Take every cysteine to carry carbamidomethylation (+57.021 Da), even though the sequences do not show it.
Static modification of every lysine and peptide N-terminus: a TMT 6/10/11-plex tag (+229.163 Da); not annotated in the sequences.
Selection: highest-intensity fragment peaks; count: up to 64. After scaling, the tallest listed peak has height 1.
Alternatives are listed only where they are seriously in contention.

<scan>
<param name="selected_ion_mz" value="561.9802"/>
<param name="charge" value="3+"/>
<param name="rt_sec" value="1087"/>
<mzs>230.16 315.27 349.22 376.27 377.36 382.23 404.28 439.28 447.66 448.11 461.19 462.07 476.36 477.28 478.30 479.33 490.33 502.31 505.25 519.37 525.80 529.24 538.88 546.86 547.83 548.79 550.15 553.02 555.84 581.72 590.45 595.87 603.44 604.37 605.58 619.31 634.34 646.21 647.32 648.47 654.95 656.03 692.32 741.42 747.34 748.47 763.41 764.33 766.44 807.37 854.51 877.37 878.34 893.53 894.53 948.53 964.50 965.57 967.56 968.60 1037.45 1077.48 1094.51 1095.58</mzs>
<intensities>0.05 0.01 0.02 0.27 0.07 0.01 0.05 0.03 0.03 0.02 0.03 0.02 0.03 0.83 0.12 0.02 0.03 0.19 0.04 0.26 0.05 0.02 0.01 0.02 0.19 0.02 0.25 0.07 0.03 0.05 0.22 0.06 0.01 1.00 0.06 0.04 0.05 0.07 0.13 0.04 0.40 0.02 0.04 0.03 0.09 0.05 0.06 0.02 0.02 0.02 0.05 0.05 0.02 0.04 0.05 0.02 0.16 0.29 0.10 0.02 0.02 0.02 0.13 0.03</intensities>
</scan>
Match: ADIYANCGITK (confidence 99%)
Elemental formula: C68[13C]8H124N16[15N]2O22S | Error: +7.1 ppm | Backbone bonds with an ion: 6 of 10 | Protein: Phosphopentomutase (deoB, P0A6K8) | Position in protein: 261-271 | Observed mass: 1682.919 Da
Fragment matches:
mz,ion
376.27,y1+
377.36,y1+ M+1
404.28,y5++
439.28,b6++
461.19,y6++
477.28,y2+
478.30,y2+ M+1
519.37,b7++
547.83,b8++
590.45,y3+
604.37,b9++
647.32,y4+
648.47,y4+ M+1
654.95,b10++
763.41,b5+
764.33,b5+ M+1
877.37,b6+
878.34,b6+ M+1
1037.45,b7+
1094.51,b8+
1095.58,b8+ M+1

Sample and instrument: The sample material stems from Escherichia coli. The sample: strain: DH5-alpha; material: cell lysate digest; medium: LB broth. Protease for the digest: trypsin. Instrument = Orbitrap Fusion; fragmentation = CID. Fragment tolerance: 0.5 m/z.